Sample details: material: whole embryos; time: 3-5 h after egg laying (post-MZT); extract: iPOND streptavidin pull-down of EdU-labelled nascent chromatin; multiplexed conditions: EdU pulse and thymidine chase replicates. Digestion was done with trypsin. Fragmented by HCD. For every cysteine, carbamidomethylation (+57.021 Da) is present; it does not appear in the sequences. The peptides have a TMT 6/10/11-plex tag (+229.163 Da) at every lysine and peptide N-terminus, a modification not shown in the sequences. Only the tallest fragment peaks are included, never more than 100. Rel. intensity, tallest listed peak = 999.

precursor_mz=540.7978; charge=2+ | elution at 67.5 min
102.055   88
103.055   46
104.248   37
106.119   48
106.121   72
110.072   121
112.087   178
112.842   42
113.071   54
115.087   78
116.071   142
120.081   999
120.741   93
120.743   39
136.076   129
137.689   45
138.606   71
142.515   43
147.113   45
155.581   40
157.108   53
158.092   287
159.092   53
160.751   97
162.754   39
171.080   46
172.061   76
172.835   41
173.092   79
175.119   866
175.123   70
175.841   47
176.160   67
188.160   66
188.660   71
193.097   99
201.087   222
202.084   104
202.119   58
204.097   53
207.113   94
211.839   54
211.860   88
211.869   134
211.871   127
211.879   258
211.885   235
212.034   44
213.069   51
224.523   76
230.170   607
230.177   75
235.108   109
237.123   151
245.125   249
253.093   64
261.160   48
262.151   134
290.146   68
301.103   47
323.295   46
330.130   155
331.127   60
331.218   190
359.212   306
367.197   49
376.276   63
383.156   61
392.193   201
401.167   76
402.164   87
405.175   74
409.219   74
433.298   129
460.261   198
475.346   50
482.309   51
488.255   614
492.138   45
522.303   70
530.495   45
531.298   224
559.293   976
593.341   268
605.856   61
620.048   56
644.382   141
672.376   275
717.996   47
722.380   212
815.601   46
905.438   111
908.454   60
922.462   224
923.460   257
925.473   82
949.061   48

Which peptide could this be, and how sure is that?
EEAIFSR
Match confidence: near certain, 99%

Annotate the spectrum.
102.06 -> E immonium, 112.09 -> R-NH3 immonium, 120.08 -> F immonium, 157.11 -> y1-H2O, 158.09 -> y1-NH3, 173.09 -> internal-EA-CO, 175.12 -> y1, 201.09 -> internal-EA, 207.11 -> internal-FS-CO, 230.17 -> intact tag, 235.11 -> internal-FS, 245.13 -> y2-NH3, 261.16 -> internal-IF, 262.15 -> y2, 331.22 -> a1, 359.21 -> b1, 392.19 -> y3-NH3, 409.22 -> y3, 460.26 -> a2, 488.26 -> b2, 522.30 -> y4, 531.30 -> a3, 559.29 -> b3, 593.34 -> y5, 644.38 -> a4, 672.38 -> b4, 722.38 -> y6